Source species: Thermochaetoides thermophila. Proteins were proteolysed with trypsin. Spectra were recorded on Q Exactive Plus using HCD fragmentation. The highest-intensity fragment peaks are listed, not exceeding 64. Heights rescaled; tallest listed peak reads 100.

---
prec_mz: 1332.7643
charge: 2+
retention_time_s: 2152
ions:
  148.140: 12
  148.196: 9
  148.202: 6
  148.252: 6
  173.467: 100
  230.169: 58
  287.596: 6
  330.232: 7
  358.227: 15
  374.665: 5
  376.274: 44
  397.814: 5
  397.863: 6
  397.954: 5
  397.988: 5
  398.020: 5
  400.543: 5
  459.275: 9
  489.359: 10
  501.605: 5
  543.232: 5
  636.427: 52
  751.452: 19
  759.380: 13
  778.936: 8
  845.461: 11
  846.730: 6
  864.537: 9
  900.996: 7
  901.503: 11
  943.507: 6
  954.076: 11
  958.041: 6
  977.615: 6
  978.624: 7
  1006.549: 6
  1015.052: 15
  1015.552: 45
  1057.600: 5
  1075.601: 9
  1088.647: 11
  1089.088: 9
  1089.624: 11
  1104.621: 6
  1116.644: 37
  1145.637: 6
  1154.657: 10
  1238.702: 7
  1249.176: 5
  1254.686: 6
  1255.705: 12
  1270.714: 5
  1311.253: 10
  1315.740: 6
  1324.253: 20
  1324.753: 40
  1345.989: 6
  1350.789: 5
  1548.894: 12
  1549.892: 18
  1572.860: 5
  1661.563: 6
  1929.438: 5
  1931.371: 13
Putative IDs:
- (tmt)-QTGNEK(tmt)PTLEMLLDFLK(tmt) - 0.99
Monoisotopic mass: 2663.5177 Da; Backbone bonds with an ion: 12 of 16; Protein: peptidylprolyl isomerase (CTHT_0030680, G0S447); Position in protein: 801-817; Taxon: Chaetomium thermophilum
Identified fragments: cleaved tag at 230.169 | a1 at 330.232 | b1 at 358.227 | y1 at 376.274 | b2 at 459.275 | y2 at 489.359 | y3 at 636.427 | y4 at 751.452 | b5 at 759.380 | b10^2 at 778.936 | y5 at 864.537 | b12^2 at 900.996 | b12^2 iso1 at 901.503 | y6 at 977.615 | y6 iso1 at 978.624 | b14^2 at 1015.052 | a6 at 1088.647 | b6 at 1116.644 | y16-NH3^2 at 1145.637 | parent-NH3^2 at 1324.253 | parent-NH3^2 iso1 at 1324.753 | y9 at 1350.789 | y11 at 1548.894 | y11 iso1 at 1549.892